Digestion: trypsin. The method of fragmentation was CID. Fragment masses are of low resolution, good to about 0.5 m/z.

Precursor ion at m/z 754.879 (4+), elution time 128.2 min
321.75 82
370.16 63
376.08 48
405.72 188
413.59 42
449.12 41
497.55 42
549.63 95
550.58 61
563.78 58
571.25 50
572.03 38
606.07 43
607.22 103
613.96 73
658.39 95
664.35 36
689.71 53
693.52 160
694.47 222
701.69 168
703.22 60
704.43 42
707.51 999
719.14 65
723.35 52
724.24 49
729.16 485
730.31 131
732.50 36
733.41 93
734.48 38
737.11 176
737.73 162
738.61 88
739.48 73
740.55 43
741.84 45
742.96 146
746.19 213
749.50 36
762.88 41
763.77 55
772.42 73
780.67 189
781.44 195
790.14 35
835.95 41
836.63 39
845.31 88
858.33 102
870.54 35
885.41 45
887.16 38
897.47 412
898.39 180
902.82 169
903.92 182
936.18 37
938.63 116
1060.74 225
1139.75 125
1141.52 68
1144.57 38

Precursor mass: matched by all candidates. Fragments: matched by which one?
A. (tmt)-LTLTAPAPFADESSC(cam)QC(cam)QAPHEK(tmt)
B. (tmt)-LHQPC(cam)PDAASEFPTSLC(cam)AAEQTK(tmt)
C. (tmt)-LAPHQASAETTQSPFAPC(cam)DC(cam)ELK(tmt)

Answer: A
Per candidate, the matched b and y ions number 23 for A, 2 for B and 5 for C.

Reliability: very strong, 99%
Peak assignments: y_1 (376.08), y_3++ (321.75), y_5++ (405.72), y_7++ (549.63), y_11++ (780.67), y_12++ (845.31), y_13++ (902.82), y_16++ (1060.74), y_16+++ (707.51), y_18++ (1144.57), b_4 (658.39), b_7 (897.47), b_9 (1141.52), b_11++ (664.35), b_12++ (729.16), b_19++ (1139.75), y_14++ or y_6 (938.63), b_7 isotope (898.39)